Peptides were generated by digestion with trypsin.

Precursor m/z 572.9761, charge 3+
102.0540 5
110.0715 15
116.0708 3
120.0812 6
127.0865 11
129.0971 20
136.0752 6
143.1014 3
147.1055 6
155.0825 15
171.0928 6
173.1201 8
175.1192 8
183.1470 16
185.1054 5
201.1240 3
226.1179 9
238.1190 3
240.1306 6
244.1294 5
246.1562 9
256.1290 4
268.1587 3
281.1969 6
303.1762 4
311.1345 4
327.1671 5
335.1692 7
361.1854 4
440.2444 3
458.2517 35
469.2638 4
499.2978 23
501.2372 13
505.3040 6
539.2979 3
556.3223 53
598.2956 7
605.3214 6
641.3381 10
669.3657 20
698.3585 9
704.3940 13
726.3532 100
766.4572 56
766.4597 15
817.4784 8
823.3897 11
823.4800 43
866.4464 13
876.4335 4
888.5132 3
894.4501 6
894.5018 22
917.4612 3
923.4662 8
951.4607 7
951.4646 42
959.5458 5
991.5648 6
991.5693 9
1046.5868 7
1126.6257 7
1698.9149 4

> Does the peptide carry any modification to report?
No, none.

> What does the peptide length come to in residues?
It has 19 residues.

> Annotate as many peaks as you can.
175.1192 is y1 +R; 246.1562 is y2 +A; 303.1762 is y3 +G; 499.2978 is y5 +PV; 556.3223 is y6 +G; 766.4572 is y8 +PI; 823.4800 is y9 +G; 991.5693 is y11 +PA; 501.2372 is b5; 598.2956 is b6 +P; 335.1692 is b7++ +A; 726.3532 is b8 +G; 894.4501 is b10 +PA; 951.4646 is b11 +G; 539.2979 is y6-NH3; 876.4335 is b10-H2O; 698.3585 is a8; 866.4464 is a10; 923.4662 is a11; 127.0865 is int(GP-CO); 155.0825 is int(GP); 226.1179 is int(GPA); 238.1190 is int(TGP-H2O); 256.1290 is int(TGP); 327.1671 is int(TGPA); 102.0540 is imm. E

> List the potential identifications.
RGETGPAGPAGPIGPVGAR
Confidence: 99%

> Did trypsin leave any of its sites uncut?
The sequence shows 1: after R1.

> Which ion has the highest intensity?
You are looking at b8 at m/z 726.3532, which corresponds to the first 8 residues (RGETGPAG), charge 1+.

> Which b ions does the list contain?
b5, b6, b7, b8, b10 and b11.